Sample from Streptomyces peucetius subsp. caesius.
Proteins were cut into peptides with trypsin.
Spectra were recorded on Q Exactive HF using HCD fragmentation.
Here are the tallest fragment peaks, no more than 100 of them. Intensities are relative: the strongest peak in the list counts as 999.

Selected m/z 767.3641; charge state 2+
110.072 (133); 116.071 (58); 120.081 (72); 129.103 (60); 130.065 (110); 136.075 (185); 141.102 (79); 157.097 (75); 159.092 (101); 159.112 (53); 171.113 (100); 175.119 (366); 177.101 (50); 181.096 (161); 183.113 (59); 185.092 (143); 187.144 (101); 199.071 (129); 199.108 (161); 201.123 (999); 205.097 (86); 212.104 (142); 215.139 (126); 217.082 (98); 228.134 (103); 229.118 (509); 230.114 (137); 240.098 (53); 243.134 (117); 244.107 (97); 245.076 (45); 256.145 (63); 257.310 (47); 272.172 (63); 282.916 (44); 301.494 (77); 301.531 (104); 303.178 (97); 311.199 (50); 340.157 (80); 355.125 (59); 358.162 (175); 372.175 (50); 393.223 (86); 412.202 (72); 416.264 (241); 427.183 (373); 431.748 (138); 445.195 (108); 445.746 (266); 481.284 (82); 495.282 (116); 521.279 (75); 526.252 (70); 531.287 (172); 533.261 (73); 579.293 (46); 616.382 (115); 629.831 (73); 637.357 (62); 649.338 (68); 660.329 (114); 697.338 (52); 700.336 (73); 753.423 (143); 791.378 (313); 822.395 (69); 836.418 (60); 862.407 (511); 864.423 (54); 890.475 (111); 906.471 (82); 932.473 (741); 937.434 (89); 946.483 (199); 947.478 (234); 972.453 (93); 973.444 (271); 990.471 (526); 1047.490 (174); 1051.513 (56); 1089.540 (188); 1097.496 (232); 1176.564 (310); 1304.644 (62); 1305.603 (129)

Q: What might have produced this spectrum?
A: DLESVQAMEDLQR
Certainty: 99%

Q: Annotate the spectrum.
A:
y1: 175.119
y2: 303.178
y3: 416.264
y4: 531.287
y5: 660.329
y6: 791.378
y7: 862.407
y8: 990.471
y9: 1089.540
y10: 1176.564
y11: 1305.603
b2: 229.118
b3: 358.162
b4: 445.195
y8-H2O: 972.453
y8-NH3: 973.444
b3-H2O: 340.157
b4-H2O: 427.183
b5-H2O: 526.252
a2: 201.123
int. ES-H2O: 199.071
int. LE-CO: 215.139
int. ES: 217.082
int. VQ: 228.134
int. LE: 243.134
int. ED: 245.076